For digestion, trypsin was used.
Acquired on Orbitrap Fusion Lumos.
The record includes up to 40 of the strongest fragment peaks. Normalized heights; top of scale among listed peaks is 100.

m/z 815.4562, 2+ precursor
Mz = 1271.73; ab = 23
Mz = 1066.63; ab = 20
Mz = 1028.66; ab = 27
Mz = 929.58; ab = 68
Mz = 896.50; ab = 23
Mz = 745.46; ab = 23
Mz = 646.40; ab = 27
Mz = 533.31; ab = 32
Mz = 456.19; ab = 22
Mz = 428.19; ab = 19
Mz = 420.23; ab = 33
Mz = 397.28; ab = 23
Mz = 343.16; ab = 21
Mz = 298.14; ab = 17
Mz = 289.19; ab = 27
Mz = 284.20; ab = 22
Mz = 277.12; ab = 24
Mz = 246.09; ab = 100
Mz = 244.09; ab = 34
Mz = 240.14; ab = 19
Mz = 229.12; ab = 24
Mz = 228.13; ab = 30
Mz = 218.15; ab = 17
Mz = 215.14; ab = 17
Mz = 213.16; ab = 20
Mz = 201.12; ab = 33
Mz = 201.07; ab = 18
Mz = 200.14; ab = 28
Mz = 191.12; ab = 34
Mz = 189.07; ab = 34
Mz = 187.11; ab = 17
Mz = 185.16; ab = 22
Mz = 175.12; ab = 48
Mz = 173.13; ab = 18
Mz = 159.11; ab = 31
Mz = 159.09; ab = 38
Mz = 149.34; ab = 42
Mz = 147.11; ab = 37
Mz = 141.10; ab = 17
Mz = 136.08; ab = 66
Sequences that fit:
1. MGGLNEVLAVLLMAAK (prob. 0.99)
PTMs: none
Mass error: -0.9 ppm
Bond coverage: 12 of 15
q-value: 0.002
Measured neutral mass: 1628.898 Da
Order not shown by the fragments: M1-G2, N5-E6, L8-A9
Peak identities:
Mz = 1271.73; ab = 23; ion = y12+
Mz = 1066.63; ab = 20; ion = none
Mz = 1028.66; ab = 27; ion = y10+
Mz = 929.58; ab = 68; ion = y9+
Mz = 896.50; ab = 23; ion = none
Mz = 745.46; ab = 23; ion = y7+
Mz = 646.40; ab = 27; ion = y6+
Mz = 533.31; ab = 32; ion = y5+
Mz = 456.19; ab = 22; ion = b5-NH3+
Mz = 428.19; ab = 19; ion = none
Mz = 420.23; ab = 33; ion = y4+
Mz = 397.28; ab = 23; ion = none
Mz = 343.16; ab = 21; ion = none
Mz = 298.14; ab = 17; ion = none
Mz = 289.19; ab = 27; ion = y3+
Mz = 284.20; ab = 22; ion = int VLA
Mz = 277.12; ab = 24; ion = none
Mz = 246.09; ab = 100; ion = b3+
Mz = 244.09; ab = 34; ion = int NE
Mz = 240.14; ab = 19; ion = none
Mz = 229.12; ab = 24; ion = int EV
Mz = 228.13; ab = 30; ion = int LN
Mz = 218.15; ab = 17; ion = y2+
Mz = 215.14; ab = 17; ion = none
Mz = 213.16; ab = 20; ion = int VL
Mz = 201.12; ab = 33; ion = y2-NH3+
Mz = 201.07; ab = 18; ion = none
Mz = 200.14; ab = 28; ion = y2-H2O+
Mz = 191.12; ab = 34; ion = none
Mz = 189.07; ab = 34; ion = b2+
Mz = 187.11; ab = 17; ion = none
Mz = 185.16; ab = 22; ion = int VL-CO
Mz = 175.12; ab = 48; ion = none
Mz = 173.13; ab = 18; ion = none
Mz = 159.11; ab = 31; ion = none
Mz = 159.09; ab = 38; ion = none
Mz = 149.34; ab = 42; ion = none
Mz = 147.11; ab = 37; ion = y1+
Mz = 141.10; ab = 17; ion = none
Mz = 136.08; ab = 66; ion = none